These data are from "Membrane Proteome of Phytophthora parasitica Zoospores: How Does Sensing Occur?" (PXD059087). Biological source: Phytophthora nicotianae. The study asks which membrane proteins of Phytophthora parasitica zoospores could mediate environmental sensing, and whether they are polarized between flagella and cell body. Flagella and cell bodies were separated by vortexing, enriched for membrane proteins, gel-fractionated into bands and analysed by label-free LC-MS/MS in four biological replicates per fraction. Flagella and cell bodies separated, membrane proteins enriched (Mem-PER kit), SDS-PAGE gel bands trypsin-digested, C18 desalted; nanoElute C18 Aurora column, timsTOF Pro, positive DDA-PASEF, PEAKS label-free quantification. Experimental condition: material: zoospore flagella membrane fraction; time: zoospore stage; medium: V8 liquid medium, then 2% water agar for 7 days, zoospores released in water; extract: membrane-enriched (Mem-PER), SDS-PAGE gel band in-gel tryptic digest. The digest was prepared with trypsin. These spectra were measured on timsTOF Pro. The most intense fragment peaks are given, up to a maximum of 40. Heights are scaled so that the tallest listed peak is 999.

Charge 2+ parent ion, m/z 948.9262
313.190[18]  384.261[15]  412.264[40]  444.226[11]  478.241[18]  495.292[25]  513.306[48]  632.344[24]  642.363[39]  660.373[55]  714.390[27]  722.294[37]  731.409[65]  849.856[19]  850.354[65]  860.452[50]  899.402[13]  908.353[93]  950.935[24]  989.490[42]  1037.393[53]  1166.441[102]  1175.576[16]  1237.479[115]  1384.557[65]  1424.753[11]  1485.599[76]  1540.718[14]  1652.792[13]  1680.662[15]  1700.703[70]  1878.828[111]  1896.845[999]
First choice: VVNVTFAEEGEDEEDSK (very strong, 99%)
Elemental formula: C79H121N19O35; Theoretical neutral mass: 1895.8272 Da; Observed mass: 1895.838 Da; Order taken from the database: G10-E11, D12-K17
Interpreted peaks: 722.294 -> y6, 908.353 -> y8, 1037.393 -> y9, 1166.441 -> y10, 1237.479 -> y11, 1384.557 -> y12, 1485.599 -> y13, 849.856 -> y15++, 899.402 -> y16++, 313.190 -> b3, 412.264 -> b4, 513.306 -> b5, 660.373 -> b6, 731.409 -> b7, 860.452 -> b8, 989.490 -> b9, 1175.576 -> b11, 1680.662 -> y15-H2O, 495.292 -> b5-H2O, 642.363 -> b6-H2O, 714.390 -> b7-NH3, 384.261 -> a4, 1896.845 -> prec